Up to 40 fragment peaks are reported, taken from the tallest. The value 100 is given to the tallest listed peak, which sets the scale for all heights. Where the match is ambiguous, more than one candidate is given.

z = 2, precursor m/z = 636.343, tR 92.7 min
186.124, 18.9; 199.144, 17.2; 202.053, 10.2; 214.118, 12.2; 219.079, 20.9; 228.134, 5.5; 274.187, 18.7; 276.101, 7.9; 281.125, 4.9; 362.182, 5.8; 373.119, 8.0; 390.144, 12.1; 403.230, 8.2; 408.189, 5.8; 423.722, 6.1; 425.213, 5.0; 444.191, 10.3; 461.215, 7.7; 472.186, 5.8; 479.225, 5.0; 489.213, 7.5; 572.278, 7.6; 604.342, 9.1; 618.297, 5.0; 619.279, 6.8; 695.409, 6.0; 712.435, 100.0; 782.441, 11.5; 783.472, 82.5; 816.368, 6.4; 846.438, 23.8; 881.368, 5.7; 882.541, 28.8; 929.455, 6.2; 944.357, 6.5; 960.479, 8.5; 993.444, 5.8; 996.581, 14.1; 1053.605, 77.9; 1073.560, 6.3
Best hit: AM[Oxidation]GNVAPLVEVR [very high]
Calculated monoisotopic mass: 1270.6704 Da | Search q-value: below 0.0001 | Organism: Chlorobaculum tepidum
Peak identities:
186.124, 18.9 (int. NV-28); 199.144, 17.2 (n/a); 202.053, 10.2 (n/a); 214.118, 12.2 (int. NV); 219.079, 20.9 (b2); 228.134, 5.5 (n/a); 274.187, 18.7 (y2); 276.101, 7.9 (b3); 281.125, 4.9 (n/a); 362.182, 5.8 (n/a); 373.119, 8.0 (b4-17); 390.144, 12.1 (b4); 403.230, 8.2 (y3); 408.189, 5.8 (n/a); 423.722, 6.1 (n/a); 425.213, 5.0 (b5-64); 444.191, 10.3 (n/a); 461.215, 7.7 (a5); 472.186, 5.8 (b5-17); 479.225, 5.0 (n/a); 489.213, 7.5 (b5); 572.278, 7.6 (n/a); 604.342, 9.1 (p-64^2); 618.297, 5.0 (n/a); 619.279, 6.8 (n/a); 695.409, 6.0 (y6-17); 712.435, 100.0 (y6); 782.441, 11.5 (n/a); 783.472, 82.5 (y7); 816.368, 6.4 (n/a); 846.438, 23.8 (n/a); 881.368, 5.7 (n/a); 882.541, 28.8 (y8); 929.455, 6.2 (n/a); 944.357, 6.5 (n/a); 960.479, 8.5 (n/a); 993.444, 5.8 (n/a); 996.581, 14.1 (y9); 1053.605, 77.9 (y10); 1073.560, 6.3 (n/a)

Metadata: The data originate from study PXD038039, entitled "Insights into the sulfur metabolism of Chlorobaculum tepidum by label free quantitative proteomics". Derived from Chlorobaculum tepidum TLS. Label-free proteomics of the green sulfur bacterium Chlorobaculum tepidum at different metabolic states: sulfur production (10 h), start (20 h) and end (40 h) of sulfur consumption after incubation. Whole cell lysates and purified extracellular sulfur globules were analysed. Sample details: material: whole cell lysate; time: 40 hours post incubation. Proteins were proteolysed with trypsin. Fragmentation by HCD.